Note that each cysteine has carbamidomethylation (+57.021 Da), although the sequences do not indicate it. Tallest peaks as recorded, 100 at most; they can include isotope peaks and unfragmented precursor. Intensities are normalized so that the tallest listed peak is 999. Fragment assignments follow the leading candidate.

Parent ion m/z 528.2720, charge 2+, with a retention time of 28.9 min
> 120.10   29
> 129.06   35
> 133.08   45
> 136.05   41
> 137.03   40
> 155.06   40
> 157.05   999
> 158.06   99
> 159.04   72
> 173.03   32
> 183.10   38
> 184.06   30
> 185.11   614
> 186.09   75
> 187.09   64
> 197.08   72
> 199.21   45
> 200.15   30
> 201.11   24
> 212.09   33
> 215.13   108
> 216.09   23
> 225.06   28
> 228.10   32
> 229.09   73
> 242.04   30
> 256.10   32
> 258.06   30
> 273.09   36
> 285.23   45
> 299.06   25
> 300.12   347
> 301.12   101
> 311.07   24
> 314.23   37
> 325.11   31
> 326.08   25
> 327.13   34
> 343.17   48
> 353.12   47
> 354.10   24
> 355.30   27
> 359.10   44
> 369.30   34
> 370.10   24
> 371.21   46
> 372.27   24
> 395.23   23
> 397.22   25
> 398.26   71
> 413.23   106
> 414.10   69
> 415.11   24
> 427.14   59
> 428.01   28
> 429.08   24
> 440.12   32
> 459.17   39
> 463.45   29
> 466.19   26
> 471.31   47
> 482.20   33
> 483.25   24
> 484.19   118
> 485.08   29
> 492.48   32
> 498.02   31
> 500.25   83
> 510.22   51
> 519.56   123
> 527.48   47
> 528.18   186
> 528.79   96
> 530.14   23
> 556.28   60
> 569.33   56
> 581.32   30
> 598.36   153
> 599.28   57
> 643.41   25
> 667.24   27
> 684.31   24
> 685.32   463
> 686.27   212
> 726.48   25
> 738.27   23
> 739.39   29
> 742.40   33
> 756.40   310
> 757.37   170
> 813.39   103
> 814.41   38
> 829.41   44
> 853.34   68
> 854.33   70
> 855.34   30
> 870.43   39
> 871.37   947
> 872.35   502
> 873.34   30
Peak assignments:
413.23	y3
484.19	y4
598.36	y5
685.32	y6
756.40	y7
871.37	y8
371.21	b4
395.23	y3-H2O
353.12	b4-H2O
157.05	a2
185.11	y1 or b2
300.12	y2 or b3
519.56	precursor-H2O^2
485.08	y4 isotope
599.28	y5 isotope
686.27	y6 isotope
757.37	y7 isotope
872.35	y8 isotope
Interpretation: ALDASNAIDR[+10.0083], firm
Mods: a heavy SILAC label on R10; Chemical formula: C36[13C]6H72N10[15N]4O17; Bonds covered: 6 of 9; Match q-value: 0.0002; Protein's organism: Saccharomyces cerevisiae

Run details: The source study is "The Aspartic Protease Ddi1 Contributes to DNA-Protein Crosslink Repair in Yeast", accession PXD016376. The sample was obtained from Saccharomyces cerevisiae. Chromatin pellets in 8 M urea, reduced/alkylated, Benzonase plus LysC then trypsin digestion, C18 desalting; 50 cm C18 nano-LC (nLC1000) on Orbitrap Fusion, HCD/EThcD fragmentation, ion-trap MS/MS, SILAC quantification. Recorded for this sample: material: chromatin fraction. Proteins were proteolysed with trypsin. The spectra come from Orbitrap Fusion, and fragmentation was by HCD. Fragment m/z values are accurate only to about 0.5.